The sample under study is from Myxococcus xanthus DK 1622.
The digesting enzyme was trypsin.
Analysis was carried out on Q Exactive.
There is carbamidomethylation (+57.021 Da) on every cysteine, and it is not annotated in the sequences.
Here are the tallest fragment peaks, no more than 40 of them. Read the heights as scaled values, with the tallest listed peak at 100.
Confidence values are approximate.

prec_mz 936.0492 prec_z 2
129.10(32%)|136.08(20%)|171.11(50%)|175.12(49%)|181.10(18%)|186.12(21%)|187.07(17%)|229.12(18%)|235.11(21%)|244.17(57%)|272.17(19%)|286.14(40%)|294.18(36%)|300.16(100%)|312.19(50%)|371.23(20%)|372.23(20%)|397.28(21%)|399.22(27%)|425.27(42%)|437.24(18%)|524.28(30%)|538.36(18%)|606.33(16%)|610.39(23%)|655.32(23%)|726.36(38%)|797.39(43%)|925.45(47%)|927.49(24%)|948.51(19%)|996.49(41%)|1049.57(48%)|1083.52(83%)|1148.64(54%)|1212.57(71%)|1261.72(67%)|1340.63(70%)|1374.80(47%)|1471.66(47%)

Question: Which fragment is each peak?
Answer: 244.17: y2+ +PK; 372.23: y4+ +GA; 606.33: y6+ +AY; 948.51: y9+ +TQI; 1049.57: y10+ +T; 1148.64: y11+ +V; 1261.72: y12+ +I; 1374.80: y13+ +I; 186.12: b2+ +GK; 610.39: b6+; 129.10: y1-H2O+; 294.18: internal PTL-H2O; 312.19: internal PTL; 425.27: internal PTLI; 538.36: internal PTLII; 136.08: Y immonium

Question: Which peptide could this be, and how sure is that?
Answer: GKPTLIIVTTQIAYGAPK, 0.90
Probable second peptide in the scan: LGEVMQESAQAAMSYVR (2+, m/z 935.44): 171.11: b2+; 175.12: y1+; 300.16: b3+; 399.22: b4+; 524.28: y4+; 655.32: y5+; 726.36: y6+; 797.39: y7+; 925.45: y8+; 996.49: y9+; 1083.52: y10+; 1212.57: y11+; 1340.63: y12+; 1471.66: y13+